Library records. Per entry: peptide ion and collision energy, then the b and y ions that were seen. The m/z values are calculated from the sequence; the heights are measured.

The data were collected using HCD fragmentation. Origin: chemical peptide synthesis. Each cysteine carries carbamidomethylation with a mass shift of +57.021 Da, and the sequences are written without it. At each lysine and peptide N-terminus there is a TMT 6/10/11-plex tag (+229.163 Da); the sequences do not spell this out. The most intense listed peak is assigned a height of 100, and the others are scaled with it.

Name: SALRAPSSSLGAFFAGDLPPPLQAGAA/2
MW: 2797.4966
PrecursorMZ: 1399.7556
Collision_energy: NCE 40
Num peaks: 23
161.092 3 y2
317.202 12 b1
388.239 17 b2
417.209 6 y5
501.323 14 b3
530.293 3 y6
627.346 15 y7
657.424 20 b4
724.399 100 y8
728.462 11 b5
737.914 45 b13^2
811.449 24 b14^2
821.452 42 y9
846.967 14 b15^2
875.478 9 b16^2
932.991 71 b17^2
989.533 3 b18^2
999.578 3 b8
1086.610 3 b9
1199.695 5 b10
1256.716 6 b11
1327.753 9 b12
1864.975 18 b17

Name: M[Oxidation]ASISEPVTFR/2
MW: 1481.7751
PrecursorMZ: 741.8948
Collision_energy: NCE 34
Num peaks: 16
175.119 66 y1
322.187 13 y2
377.206 26 b1
423.235 4 y3
448.243 6 b2
535.275 9 b3
619.356 100 y5
648.359 6 b4
735.391 32 b5
748.399 11 y6
835.431 15 y7
864.433 21 b6
948.515 9 y8
1035.547 11 y9
1060.555 2 b8
1106.584 23 y10

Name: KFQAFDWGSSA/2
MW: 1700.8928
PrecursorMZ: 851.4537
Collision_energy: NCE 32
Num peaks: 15
177.087 6 y2
264.119 2 y3
507.220 3 y5
540.834 9 b5^2
587.428 7 b1
598.347 100 b6^2
691.387 9 b7^2
719.898 17 b8^2
734.497 2 b2
763.414 8 b9^2
806.930 3 b10^2
862.555 3 b3
933.592 3 b4
1080.661 2 b5
1195.688 7 b6

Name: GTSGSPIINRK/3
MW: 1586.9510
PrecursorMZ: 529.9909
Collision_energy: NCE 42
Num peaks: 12
287.192 11 b1
376.276 70 y1
485.324 16 y6^2
532.293 28 b4
600.867 14 y9^2
606.849 10 b10^2
619.325 100 b5
651.391 8 y10^2
759.504 9 y4
829.462 39 b7
969.641 11 y6
1200.726 7 y9

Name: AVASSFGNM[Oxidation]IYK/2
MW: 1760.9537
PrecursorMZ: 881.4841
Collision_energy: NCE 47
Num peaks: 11
301.207 100 b1
376.276 34 y1
400.276 61 b2
471.313 38 b3
539.339 22 y2
558.345 22 b4
645.377 20 b5
652.423 3 y3
792.445 6 b6
849.467 13 b7
963.510 15 b8

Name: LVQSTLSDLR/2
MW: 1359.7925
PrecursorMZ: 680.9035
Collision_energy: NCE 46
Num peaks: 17
175.119 49 y1
288.203 100 y2
302.177 1 y5^2
343.254 41 b1
403.230 2 y3
442.323 24 b2
490.262 1 y4
570.381 14 b3
603.346 2 y5
657.413 10 b4
704.394 1 y6
758.461 6 b5
791.426 2 y7
871.545 2 b6
919.484 2 y8
1018.553 2 y9
1073.604 2 b8

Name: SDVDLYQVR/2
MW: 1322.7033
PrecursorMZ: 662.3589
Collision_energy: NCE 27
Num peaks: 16
175.119 30 y1
274.187 3 y2
317.202 7 b1
402.246 2 y3
432.229 37 b2
531.298 4 b3
565.309 4 y4
646.325 100 b4
678.393 94 y5
759.409 34 b5
793.420 7 y6
892.489 33 y7
922.472 22 b6
1007.516 8 y8
1050.531 26 b7
1149.599 15 b8